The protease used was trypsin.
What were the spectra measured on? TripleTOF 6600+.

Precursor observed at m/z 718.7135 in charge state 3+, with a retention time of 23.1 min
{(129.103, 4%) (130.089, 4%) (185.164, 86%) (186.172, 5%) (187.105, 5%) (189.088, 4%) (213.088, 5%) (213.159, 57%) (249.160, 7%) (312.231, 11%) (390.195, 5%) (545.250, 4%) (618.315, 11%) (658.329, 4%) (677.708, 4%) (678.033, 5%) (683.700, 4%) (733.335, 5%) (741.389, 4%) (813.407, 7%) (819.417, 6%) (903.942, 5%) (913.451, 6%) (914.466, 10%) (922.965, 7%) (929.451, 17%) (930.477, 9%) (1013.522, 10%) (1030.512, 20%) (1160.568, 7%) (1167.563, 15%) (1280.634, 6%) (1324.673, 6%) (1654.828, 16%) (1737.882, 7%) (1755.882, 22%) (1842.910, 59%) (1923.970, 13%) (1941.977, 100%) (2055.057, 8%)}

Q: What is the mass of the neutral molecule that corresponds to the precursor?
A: With 1.00728 as the proton mass, (m/z − 1.00728) × 3 = 2153.119 Da.

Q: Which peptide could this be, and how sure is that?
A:
  VIVSTSSSLLHTPVDLDNEK (high, 99%)

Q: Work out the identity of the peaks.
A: 129.10 is y1-H2O; 130.09 is y1-NH3; 185.16 is a2; 189.09 is int. ST; 213.16 is b2; 312.23 is b3; 390.20 is y3; 618.32 is y5; 733.34 is y6; 819.42 is y15-NH3^2; 913.45 is y17-NH3^2; 929.45 is y8; 1030.51 is y9; 1167.56 is y10; 1280.63 is y11; 1654.83 is y15; 1737.88 is y16-H2O; 1755.88 is y16; 1842.91 is y17; 1923.97 is y18-H2O; 1941.98 is y18; 2055.06 is y19

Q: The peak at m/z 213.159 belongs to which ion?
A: m/z 213.159 represents b2, namely the first 2 residues (VI), charge 1+.